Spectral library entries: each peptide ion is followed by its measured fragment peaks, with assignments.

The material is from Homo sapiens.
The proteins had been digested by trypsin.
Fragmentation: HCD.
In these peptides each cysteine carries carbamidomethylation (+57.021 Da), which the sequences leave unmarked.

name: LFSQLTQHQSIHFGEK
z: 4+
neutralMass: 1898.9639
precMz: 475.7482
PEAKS
101.072	17.9 Q immonium
105.066	17.4
110.072	29.3 H immonium
120.081	100.0 F immonium
129.066	14.2
129.102	10.0 y1-H2O
130.087	6.1 y1-NH3
133.086	4.6
147.113	7.8 y1
155.082	8.9
157.134	5.2
173.129	8.5
175.119	7.6
181.061	7.7
207.113	7.3 FS-CO internal
212.091	16.4
212.103	5.7
214.119	8.7
216.098	26.8 SQ internal
227.103	5.3
233.165	35.4 a2
235.108	4.8 FS internal
240.098	10.9
251.150	4.8 IH internal
261.160	9.8 b2
271.176	9.0
329.183	5.0 SQL internal
333.177	7.0 y3
369.122	6.3
385.195	5.9
398.251	11.3
410.725	5.4
420.211	10.4
454.205	6.9
459.280	8.3
472.214	12.8
480.246	7.1 y4
493.839	7.2
498.278	25.2
512.264	4.9
512.594	8.4
512.927	9.4
529.596	8.2
541.773	11.1 y9^2
566.308	4.8
569.352	8.6
589.303	4.8
596.831	21.9
611.363	12.7
617.306	8.8 y5
628.389	5.6
633.001	4.9
656.326	17.8 y11^2
703.862	7.1 y12-H2O^2
712.868	44.4 y12^2
723.391	12.5
762.398	5.6
768.385	14.8 y13-NH3^2
776.897	4.9 y13^2
817.421	13.3 y7
820.414	9.8 y14^2
945.480	7.1 y8
954.546	4.9
1082.536	6.4 y9
Conf.: very strong, 99%